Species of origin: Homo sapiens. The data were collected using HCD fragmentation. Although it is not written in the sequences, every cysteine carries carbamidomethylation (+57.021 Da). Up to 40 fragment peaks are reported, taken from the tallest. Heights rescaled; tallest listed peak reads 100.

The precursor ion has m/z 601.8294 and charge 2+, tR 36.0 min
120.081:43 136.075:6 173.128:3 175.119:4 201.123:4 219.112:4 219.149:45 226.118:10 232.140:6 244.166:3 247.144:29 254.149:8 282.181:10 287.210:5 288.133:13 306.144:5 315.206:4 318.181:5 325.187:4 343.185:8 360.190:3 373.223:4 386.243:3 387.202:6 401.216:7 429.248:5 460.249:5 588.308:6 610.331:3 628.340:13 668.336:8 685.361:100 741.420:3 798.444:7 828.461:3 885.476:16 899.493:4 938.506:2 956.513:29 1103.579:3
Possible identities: {"VFASLPQVERG": "high, 99%"}
Modifications: none
Bond coverage: 8 of 10
Observed mass: 1201.644 Da
Peak annotations:
  120.08 immonium F
  173.13 int SL-CO
  201.12 int SL
  219.11 int FA
  219.15 a2
  226.12 int PQ
  232.14 y2
  247.14 b2
  288.13 int FAS-H2O
  306.14 int FAS
  318.18 b3
  325.19 int PQV
  343.19 y6²⁺
  387.20 b4-H2O
  460.25 y4
  588.31 y5
  610.33 int PQVER
  668.34 y6-NH3
  685.36 y6
  798.44 y7
  885.48 y8
  938.51 y9-H2O
  956.51 y9
  1103.58 y10